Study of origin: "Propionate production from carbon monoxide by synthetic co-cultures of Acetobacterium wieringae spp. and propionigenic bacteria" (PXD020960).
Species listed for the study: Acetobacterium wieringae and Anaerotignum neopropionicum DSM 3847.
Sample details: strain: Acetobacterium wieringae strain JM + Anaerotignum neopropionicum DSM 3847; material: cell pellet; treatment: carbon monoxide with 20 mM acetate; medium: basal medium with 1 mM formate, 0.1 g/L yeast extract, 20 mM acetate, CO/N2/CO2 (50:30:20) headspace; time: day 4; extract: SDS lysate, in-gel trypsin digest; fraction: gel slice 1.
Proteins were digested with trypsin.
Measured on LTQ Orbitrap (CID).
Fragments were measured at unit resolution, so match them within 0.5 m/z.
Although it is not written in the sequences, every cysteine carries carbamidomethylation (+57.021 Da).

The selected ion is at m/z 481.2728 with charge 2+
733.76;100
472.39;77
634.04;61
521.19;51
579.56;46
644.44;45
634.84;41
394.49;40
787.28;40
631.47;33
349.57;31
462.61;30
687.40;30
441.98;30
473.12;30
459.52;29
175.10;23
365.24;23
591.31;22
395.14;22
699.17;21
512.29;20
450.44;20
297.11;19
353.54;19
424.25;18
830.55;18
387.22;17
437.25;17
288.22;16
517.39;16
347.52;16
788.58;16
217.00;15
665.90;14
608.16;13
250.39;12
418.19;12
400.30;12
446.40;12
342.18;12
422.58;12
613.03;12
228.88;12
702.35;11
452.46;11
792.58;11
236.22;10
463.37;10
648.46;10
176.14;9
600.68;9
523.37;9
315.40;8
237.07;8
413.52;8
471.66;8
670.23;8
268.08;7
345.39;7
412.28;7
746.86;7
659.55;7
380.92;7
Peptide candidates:
- IDVIATAMK (98%)
Molecular formula: C42H76N10O13S
Intensity explained: 22%
Bonds covered: 4 of 8
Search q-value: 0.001
Precursor neutral mass: 960.531 Da
Explained peaks: 349.57: y3+, 450.44: y4+, 521.19: y5+, 733.76: y7+, 512.29: b5+, 472.39: p-H2O++